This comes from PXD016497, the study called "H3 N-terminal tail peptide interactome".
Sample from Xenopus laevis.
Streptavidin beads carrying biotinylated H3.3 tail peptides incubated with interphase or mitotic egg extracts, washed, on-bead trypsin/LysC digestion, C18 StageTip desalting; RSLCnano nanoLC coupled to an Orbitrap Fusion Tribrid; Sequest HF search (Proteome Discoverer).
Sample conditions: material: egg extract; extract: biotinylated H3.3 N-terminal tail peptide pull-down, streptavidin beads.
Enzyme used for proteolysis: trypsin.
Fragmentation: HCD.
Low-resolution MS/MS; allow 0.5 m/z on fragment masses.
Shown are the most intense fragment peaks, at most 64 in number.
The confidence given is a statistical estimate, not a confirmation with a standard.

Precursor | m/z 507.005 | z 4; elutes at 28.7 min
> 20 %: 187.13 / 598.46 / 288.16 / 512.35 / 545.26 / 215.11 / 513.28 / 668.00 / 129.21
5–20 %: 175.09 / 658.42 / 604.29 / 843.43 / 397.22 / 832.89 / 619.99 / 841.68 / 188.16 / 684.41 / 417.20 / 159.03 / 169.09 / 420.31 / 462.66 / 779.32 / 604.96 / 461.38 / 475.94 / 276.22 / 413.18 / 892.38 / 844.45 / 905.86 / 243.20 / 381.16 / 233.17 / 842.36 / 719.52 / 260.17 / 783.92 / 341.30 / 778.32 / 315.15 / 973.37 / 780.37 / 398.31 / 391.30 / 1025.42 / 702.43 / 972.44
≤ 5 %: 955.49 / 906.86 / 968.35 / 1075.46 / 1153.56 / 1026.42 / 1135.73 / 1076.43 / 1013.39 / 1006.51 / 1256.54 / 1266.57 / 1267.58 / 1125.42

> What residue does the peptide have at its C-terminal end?
Arginine, i.e. R.

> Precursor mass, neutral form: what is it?
Take the m/z, subtract 1.00728, multiply what remains by 4, and you get 2023.991 Da.

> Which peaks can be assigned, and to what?
y1 +R at 175.09 | y2 +I at 288.16 | y3 +E at 417.20 | y4 +Q at 545.26 | y5 +I at 658.42 | y7 +GQ at 843.43 | y8 +E at 972.44 | y12²⁺ at 719.52 | y13²⁺ +E at 783.92 | y14²⁺ +D at 841.68 | y15²⁺ +E at 905.86 | y15³⁺ at 604.29 | b2 +TL at 215.11 | y8-NH3 at 955.49 | y15-H2O³⁺ at 598.46 | a2 at 187.13 | y14-NH3²⁺ or y14-H2O²⁺ at 832.89 | y7 M+1 at 844.45

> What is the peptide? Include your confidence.
- TLEDEARTHEGQIQEIR (prob. 0.99)

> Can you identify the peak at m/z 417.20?
m/z 417.20 is assigned as y3, that is, the last 3 residues (EIR), charge 1+.